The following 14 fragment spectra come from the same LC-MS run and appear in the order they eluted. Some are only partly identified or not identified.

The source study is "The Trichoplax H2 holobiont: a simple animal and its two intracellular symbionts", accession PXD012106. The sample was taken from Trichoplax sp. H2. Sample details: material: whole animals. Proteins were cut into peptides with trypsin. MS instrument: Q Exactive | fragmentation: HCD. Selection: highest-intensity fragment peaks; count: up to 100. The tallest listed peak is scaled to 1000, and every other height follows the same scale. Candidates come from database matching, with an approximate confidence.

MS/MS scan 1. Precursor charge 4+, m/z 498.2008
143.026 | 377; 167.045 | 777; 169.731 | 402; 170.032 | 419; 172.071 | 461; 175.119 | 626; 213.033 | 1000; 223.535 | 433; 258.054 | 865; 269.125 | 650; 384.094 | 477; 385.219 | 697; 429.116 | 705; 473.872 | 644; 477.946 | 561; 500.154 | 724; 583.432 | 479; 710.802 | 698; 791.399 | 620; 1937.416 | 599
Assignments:
m/z 258.054: b2
m/z 500.154: b5
m/z 429.116: b4
m/z 385.219: y3
m/z 473.872: y11+++
m/z 791.399: y6
ID: C[Carbamidomethyl]N[Ammonia-loss]GNAAC[Carbamidomethyl]ESHDKYDHTK
How sure: 0.30
Also possible: C[Carbamidomethyl]NGN[Ammonia-loss]AAC[Carbamidomethyl]ESHDKYDHTK [0.05]
Localization is not certain.
Precursor neutral mass: 1988.774 Da

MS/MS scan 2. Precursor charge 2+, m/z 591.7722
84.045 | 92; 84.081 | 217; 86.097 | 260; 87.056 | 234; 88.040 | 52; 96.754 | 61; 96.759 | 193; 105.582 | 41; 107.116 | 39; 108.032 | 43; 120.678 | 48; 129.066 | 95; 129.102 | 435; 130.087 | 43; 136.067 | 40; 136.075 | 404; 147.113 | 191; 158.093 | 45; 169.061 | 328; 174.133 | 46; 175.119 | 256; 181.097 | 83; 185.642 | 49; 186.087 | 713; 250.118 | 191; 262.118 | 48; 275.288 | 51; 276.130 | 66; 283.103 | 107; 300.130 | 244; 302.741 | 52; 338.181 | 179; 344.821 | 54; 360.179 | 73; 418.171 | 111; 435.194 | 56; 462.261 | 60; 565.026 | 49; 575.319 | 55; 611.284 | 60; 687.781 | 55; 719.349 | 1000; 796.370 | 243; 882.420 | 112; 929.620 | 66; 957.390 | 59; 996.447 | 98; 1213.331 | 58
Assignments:
m/z 719.349: y6
m/z 186.087: b2
m/z 136.075: imm. Y
m/z 169.061: b2-NH3
m/z 86.097: imm. L/I
m/z 175.119: y1
m/z 300.130: b3
m/z 87.056: imm. N
m/z 882.420: y7
m/z 283.103: b3-NH3
m/z 996.447: y8
m/z 84.045: imm. Q-NH3
m/z 360.179: y6++
m/z 462.261: y4
m/z 158.093: a2
ID: GQNYPC[Carbamidomethyl]SSIR isolated at M+1
How sure: 0.99
Monoisotopic mass: 1180.5295 Da; Cleavages seen: 5 of 9; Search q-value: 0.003; Precursor neutral mass: 1181.530 Da (M+1 peak); Order not shown by the fragments: G1-Q2, P5-C6, S7-I9

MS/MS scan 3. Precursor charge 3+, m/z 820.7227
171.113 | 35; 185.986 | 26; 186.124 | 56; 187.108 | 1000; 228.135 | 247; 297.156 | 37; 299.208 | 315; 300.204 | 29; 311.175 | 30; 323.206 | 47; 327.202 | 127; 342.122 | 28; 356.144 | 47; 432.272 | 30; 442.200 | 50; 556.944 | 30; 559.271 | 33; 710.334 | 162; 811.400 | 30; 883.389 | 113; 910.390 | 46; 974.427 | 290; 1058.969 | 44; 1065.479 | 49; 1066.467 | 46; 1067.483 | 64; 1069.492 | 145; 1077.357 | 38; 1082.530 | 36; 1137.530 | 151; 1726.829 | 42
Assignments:
m/z 299.208: a4
m/z 974.427: b18-H2O++
m/z 228.135: b3
m/z 327.202: b4
m/z 1066.467: y18++
m/z 171.113: b2
ID: GLGVQVDYNVAC[Carbamidomethyl]HC[Carbamidomethyl]YASAAKM[Oxidation]K isolated at M+2
How sure: 0.60
Also possible: SVLNVQTSFEKEEVDAYDGSDK [0.15]
Another sequence also explains some of the peaks.
Precursor neutral mass: 2459.146 Da (M+2 peak)

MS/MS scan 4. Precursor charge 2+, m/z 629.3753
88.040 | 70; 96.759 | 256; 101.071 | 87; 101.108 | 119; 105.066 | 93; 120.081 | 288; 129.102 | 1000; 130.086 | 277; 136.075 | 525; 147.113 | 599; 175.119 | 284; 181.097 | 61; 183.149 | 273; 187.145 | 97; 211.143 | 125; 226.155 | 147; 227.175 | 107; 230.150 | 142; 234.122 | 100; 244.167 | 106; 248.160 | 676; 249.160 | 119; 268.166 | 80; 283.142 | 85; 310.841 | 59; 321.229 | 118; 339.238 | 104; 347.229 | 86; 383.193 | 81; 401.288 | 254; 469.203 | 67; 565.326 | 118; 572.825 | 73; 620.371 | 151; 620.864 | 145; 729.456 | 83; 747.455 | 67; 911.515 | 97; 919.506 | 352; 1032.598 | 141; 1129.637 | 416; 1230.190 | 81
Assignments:
m/z 129.102: y1-H2O
m/z 248.160: y2
m/z 147.113: y1
m/z 1129.637: y11
m/z 919.506: y9
m/z 130.086: y1-NH3
m/z 183.149: internal-PI-CO
m/z 620.371: parent-H2O++
m/z 226.155: b2
m/z 620.864: parent-NH3++
m/z 230.150: y2-H2O
m/z 1032.598: y10
m/z 211.143: internal-PI
m/z 101.108: a1
m/z 321.229: b3-H2O
m/z 565.326: y11++
m/z 339.238: b3
m/z 911.515: b9
m/z 347.229: y3
m/z 729.456: y7-H2O
m/z 383.193: internal-PIGD
m/z 268.166: internal-PIG
m/z 88.040: imm. D
m/z 747.455: y7
ID: KPIGDLSSIVTK
How sure: 0.99
Monoisotopic mass: 1256.7340 Da; Precursor error: +1.6 ppm; Cleavages seen: 7 of 11; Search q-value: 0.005; Precursor neutral mass: 1256.736 Da; Order not shown by the fragments: G4-D5, L6-I9

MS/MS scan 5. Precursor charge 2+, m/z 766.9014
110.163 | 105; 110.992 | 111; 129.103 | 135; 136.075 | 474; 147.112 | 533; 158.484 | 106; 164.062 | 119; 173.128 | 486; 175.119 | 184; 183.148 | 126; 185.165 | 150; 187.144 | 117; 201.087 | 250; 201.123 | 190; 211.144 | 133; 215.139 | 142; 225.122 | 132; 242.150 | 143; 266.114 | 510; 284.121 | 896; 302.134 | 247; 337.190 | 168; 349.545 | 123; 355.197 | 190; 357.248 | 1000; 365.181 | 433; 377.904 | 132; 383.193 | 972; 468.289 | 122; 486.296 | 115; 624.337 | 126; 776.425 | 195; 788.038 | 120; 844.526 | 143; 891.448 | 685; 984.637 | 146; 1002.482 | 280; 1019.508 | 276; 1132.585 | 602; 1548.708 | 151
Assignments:
m/z 357.248: y3
m/z 383.193: b4-H2O
m/z 284.121: b3-H2O
m/z 891.448: y8
m/z 1132.585: y10
m/z 147.112: y1
m/z 173.128: internal-TV-CO
m/z 1002.482: y9-NH3
m/z 1019.508: y9
m/z 201.087: b2
m/z 302.134: b3
m/z 776.425: y7
m/z 201.123: internal-TV
m/z 242.150: internal-LQ
m/z 129.103: y1-H2O
m/z 211.144: internal-PI
m/z 183.148: internal-PI-CO
m/z 624.337: b6-H2O
ID: EATVLQN[Deamidated]GSFQPIK
How sure: 0.98
Monoisotopic mass: 1531.7882 Da; Precursor error: +0.0 ppm; Cleavages seen: 8 of 13; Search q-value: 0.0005; Precursor neutral mass: 1531.788 Da; Order not shown by the fragments: E1-A2, G8-Q11, P12-I13

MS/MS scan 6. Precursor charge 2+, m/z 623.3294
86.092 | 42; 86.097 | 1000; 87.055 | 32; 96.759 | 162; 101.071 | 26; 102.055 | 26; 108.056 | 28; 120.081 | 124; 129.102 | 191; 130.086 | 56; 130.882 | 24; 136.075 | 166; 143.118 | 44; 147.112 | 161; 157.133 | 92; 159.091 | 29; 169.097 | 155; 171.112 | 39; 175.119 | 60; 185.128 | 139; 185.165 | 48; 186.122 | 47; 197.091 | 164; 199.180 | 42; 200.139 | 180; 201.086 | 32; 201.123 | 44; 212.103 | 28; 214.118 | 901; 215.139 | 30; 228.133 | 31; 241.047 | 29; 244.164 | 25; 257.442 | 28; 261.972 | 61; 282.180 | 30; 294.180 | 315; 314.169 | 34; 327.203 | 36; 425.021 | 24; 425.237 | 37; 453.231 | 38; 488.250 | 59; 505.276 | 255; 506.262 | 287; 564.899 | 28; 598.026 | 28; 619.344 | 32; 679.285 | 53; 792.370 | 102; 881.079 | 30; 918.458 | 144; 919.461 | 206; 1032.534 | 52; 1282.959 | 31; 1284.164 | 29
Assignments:
m/z 86.097: imm. L/I
m/z 214.118: b2
m/z 294.180: y2
m/z 506.262: y4
m/z 129.102: y1-H2O
m/z 200.139: internal-NL-CO
m/z 197.091: b2-NH3
m/z 147.112: y1
m/z 120.081: imm. F
m/z 488.250: y4-H2O
m/z 130.086: y1-NH3
m/z 1032.534: y9
m/z 186.122: a2
m/z 143.118: internal-LG-CO
m/z 171.112: internal-LG
m/z 327.203: b3
m/z 87.055: imm. N
m/z 619.344: y5
m/z 228.133: internal-NL
m/z 101.071: imm. Q
ID: VNLGDQLPN[Deamidated]FK
How sure: 0.95
Monoisotopic mass: 1244.6401 Da; Precursor error: +3.3 ppm; Cleavages seen: 6 of 10; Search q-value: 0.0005; Precursor neutral mass: 1244.644 Da; Order not shown by the fragments: V1-N2, G4-Q6, P8-N9

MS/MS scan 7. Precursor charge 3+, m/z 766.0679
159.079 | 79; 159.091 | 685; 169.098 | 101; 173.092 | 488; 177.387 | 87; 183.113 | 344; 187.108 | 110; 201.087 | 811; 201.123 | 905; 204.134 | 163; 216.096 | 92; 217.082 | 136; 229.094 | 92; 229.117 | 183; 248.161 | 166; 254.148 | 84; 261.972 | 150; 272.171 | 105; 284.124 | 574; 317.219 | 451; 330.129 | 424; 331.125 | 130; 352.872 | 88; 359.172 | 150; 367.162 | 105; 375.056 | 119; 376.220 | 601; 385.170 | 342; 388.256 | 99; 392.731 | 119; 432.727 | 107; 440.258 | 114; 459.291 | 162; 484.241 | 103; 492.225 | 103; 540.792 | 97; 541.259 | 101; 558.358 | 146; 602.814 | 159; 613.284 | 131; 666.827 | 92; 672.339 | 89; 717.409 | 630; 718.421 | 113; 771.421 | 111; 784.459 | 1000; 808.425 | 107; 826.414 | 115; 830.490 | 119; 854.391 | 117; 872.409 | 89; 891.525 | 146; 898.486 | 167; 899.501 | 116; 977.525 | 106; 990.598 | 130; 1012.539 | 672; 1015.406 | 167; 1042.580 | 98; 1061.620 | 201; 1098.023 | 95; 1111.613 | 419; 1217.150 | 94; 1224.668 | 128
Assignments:
m/z 784.459: y8
m/z 201.087: b2
m/z 159.091: imm. W
m/z 1012.539: y10
m/z 173.092: a2
m/z 317.219: y3
m/z 330.129: b3
m/z 1111.613: y11
m/z 898.486: y9
m/z 459.291: y5
m/z 359.172: internal-TWA
m/z 558.358: y6
m/z 392.731: y8++
m/z 388.256: y4
ID: AEEVDAVTWALVNNPEVAAGLK
How sure: 0.90
Monoisotopic mass: 2295.1747 Da; Precursor error: +3.1 ppm; Cleavages seen: 10 of 21; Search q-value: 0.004; Precursor neutral mass: 2295.182 Da; Order not shown by the fragments: A1-E2, V4-L11, P15-E16, G20-K22

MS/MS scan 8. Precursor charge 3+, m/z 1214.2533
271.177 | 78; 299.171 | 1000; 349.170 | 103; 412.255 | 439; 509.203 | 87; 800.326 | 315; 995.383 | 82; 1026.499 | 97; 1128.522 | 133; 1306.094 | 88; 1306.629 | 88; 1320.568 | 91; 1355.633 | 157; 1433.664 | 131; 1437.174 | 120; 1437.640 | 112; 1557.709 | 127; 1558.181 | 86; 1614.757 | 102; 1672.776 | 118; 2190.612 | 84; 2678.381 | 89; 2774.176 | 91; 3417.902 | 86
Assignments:
m/z 299.171: b3
m/z 412.255: b4
m/z 800.326: y6
m/z 1355.633: y11
m/z 1557.709: y13
m/z 1437.174: y25++
m/z 349.170: y3
m/z 1614.757: y28++
m/z 1026.499: y8
m/z 1306.094: y23++
m/z 509.203: y4
m/z 1558.181: y27++
m/z 271.177: a3
ID: NAIILNQYVN[Deamidated]AGNPLAHYDTTAEELLYQC[Carbamidomethyl]DSK isolated at M+1
How sure: 0.35
Also possible: NAIILNQYVNAGN[Deamidated]PLAHYDTTAEELLYQC[Carbamidomethyl]DSK isolated at M+1 [0.25]; NAIILNQYVNAGNPLAHYDTTAEELLYQC[Carbamidomethyl]DSK isolated at M+2 [0.20]; NAIILN[Deamidated]QYVNAGNPLAHYDTTAEELLYQC[Carbamidomethyl]DSK isolated at M+1 [0.05]
A deamidated peptide is hard to tell from a heavier isotope of the unmodified one.
Precursor neutral mass: 3639.738 Da (M+1 peak)

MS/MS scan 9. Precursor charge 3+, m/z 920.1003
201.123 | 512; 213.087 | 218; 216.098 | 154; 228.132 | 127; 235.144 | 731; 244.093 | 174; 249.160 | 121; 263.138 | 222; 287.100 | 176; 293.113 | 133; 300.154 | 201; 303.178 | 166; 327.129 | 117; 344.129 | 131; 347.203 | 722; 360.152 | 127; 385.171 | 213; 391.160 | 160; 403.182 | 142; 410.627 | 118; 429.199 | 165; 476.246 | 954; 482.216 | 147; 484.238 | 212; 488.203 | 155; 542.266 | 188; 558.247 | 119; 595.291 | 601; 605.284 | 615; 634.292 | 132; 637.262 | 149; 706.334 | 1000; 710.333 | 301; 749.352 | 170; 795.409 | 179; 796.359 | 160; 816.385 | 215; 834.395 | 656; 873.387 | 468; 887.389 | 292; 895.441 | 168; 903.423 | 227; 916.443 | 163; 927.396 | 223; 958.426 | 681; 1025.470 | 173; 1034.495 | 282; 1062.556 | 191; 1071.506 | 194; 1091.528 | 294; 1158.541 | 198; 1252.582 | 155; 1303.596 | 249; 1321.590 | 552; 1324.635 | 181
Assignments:
m/z 706.334: y6
m/z 476.246: y4
m/z 235.144: a2
m/z 347.203: y3
m/z 834.395: y7
m/z 605.284: y5
m/z 1321.590: y12
m/z 201.123: internal-IS
m/z 1091.528: y10
m/z 1034.495: y9
m/z 903.423: y8-H2O
m/z 263.138: b2
m/z 816.385: y7-H2O
m/z 300.154: internal-IDA
m/z 244.093: internal-EN
m/z 749.352: b6-NH3
m/z 429.199: internal-EIDA
m/z 391.160: internal-ENF
m/z 1252.582: b10
m/z 216.098: internal-SQ
m/z 293.113: internal-YE
ID: VYENFLEEIDAIDN[Deamidated]GISQTEETAR isolated at M+1
How sure: 0.90
Monoisotopic mass: 2756.2665 Da; Cleavages seen: 10 of 23; Precursor neutral mass: 2757.279 Da (M+1 peak); Order not shown by the fragments: V1-Y2, E3-D10, A11-I12, D13-N14, I16-S17, T22-R24

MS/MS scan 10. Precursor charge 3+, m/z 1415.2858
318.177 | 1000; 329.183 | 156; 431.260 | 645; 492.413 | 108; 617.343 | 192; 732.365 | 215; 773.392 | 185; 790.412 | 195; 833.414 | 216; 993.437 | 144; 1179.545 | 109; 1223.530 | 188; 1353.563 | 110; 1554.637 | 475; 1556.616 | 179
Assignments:
m/z 318.177: y3
m/z 431.260: y4
m/z 1554.637: y13
m/z 833.414: y7
m/z 732.365: y6
m/z 790.412: b7
m/z 617.343: y5
m/z 1223.530: y10
m/z 773.392: b7-NH3
m/z 329.183: b3
m/z 993.437: y8
ID: NTIFTNVAETSDGGFYWEGLEDQISDETEC[Carbamidomethyl]TDWLGNK isolated at M+2
How sure: 0.90
Monoisotopic mass: 4240.8331 Da; Cleavages seen: 10 of 36; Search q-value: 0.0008; Precursor neutral mass: 4242.836 Da (M+2 peak); Order not shown by the fragments: N1-I3, F4-V7, A8-I24, S25-E27, T28-E29, G35-K37

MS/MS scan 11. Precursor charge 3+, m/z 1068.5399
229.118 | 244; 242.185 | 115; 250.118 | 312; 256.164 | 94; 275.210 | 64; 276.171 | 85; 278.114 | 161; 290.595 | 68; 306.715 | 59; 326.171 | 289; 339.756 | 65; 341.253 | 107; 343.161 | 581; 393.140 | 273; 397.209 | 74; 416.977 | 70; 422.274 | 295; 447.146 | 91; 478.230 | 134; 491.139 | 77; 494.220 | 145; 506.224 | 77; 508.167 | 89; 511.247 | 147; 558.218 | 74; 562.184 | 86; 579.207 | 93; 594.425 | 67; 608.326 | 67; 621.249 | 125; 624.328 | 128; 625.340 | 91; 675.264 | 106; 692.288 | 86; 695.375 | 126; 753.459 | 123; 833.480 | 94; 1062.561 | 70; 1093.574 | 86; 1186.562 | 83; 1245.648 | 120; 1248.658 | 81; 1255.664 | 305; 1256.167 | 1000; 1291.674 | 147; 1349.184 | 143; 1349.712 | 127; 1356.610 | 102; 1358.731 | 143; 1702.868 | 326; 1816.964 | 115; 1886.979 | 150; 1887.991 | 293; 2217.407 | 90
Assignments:
m/z 1256.167: y22++
m/z 343.161: b3
m/z 1702.868: y14
m/z 250.118: internal-NY-CO
m/z 422.274: y3
m/z 1887.991: y16 13C
m/z 326.171: internal-PDI
m/z 393.140: internal-DNY
m/z 229.118: b2
m/z 278.114: internal-NY
m/z 1886.979: y16
m/z 1291.674: y23++
m/z 1358.731: y11
m/z 1349.184: y24++
m/z 478.230: a4
m/z 621.249: b5
m/z 753.459: y6
m/z 1245.648: y10
m/z 675.264: b6-NH3
m/z 508.167: internal-DNYD
m/z 692.288: b6
m/z 1093.574: y19++
m/z 276.171: internal-FK
m/z 506.224: b4
m/z 397.209: internal-APDI
m/z 275.210: y2
ID: LDNYDAPDIAN[Deamidated]IAITNELYEEAFAIFKK isolated at M+1
How sure: 0.80
Also possible: LDNYDAPDIANIAITNELYEEAFAIFKK isolated at M+2 [0.05]
A deamidated peptide is hard to tell from a heavier isotope of the unmodified one.
Precursor neutral mass: 3202.598 Da (M+1 peak)

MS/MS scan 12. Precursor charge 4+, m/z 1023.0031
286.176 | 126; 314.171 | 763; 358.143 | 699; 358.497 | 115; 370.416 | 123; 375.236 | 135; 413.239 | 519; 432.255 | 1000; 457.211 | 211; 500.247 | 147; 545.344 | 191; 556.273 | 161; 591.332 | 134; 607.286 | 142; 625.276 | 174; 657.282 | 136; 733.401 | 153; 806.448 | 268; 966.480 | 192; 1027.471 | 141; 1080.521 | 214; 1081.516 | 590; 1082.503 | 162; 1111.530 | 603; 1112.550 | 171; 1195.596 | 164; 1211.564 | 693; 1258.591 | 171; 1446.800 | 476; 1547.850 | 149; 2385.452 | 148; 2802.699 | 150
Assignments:
m/z 432.255: y4
m/z 314.171: b3
m/z 358.143: internal-PME
m/z 1211.564: y10
m/z 1111.530: y30+++
m/z 1081.516: y9 13C
m/z 413.239: b4
m/z 806.448: y7
m/z 1080.521: y9
m/z 457.211: internal-PMEV
m/z 966.480: y8
m/z 545.344: y5
m/z 1082.503: y19-NH3++
m/z 375.236: y3
m/z 286.176: a3
ID: VDVVINNAGQGLFHPNETLPMEVAESIMNC[Carbamidomethyl]NFLGTVR isolated at M+3
How sure: 0.65
Also possible: VDVVIN[Deamidated]NAGQGLFHPNETLPMEVAESIMNC[Carbamidomethyl]NFLGTVR isolated at M+2 [0.05]; VDVVINNAGQGLFHPN[Deamidated]ETLPMEVAESIMNC[Carbamidomethyl]NFLGTVR isolated at M+2 [0.05]; VDVVINN[Deamidated]AGQGLFHPNETLPMEVAESIMNC[Carbamidomethyl]NFLGTVR isolated at M+2 [0.05]
A deamidated peptide is hard to tell from a heavier isotope of the unmodified one.
Precursor neutral mass: 4087.983 Da (M+3 peak)

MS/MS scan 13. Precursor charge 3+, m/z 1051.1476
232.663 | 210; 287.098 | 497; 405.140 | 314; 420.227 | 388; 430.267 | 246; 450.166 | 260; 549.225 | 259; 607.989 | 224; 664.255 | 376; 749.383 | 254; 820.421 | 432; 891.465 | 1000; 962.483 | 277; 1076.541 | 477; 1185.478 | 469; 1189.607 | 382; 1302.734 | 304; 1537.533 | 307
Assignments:
m/z 891.465: y9
m/z 287.098: b3
m/z 1076.541: y11
m/z 820.421: y8
m/z 420.227: y4
m/z 1189.607: y12
m/z 664.255: b6
m/z 1302.734: y13
m/z 962.483: y10
m/z 450.166: b4
m/z 549.225: b5
m/z 749.383: y7
ID: GNDYVDPEDPATMAENELLNAAASIEMAAK isolated at M+1
How sure: 0.90
Monoisotopic mass: 3149.4169 Da; Cleavages seen: 12 of 29; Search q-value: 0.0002; Precursor neutral mass: 3150.421 Da (M+1 peak); Order not shown by the fragments: G1-D3, P7-E17, S24-E26, M27-K30

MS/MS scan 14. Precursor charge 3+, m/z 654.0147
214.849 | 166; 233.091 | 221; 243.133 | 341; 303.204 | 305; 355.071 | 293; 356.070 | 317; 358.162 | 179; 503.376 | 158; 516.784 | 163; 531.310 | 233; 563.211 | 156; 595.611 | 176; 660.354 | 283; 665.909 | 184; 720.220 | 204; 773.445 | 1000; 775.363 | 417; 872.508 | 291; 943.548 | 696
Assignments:
m/z 773.445: y5
m/z 872.508: y6
m/z 660.354: y4
m/z 516.784: y7++
ID: WVLVQDSVC[Carbamidomethyl]VLLWWR isolated at M+1
How sure: 0.90
Monoisotopic mass: 1958.0237 Da; Cleavages seen: 4 of 14; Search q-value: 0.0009; Precursor neutral mass: 1959.022 Da (M+1 peak); Order not shown by the fragments: W1-V8, L12-R15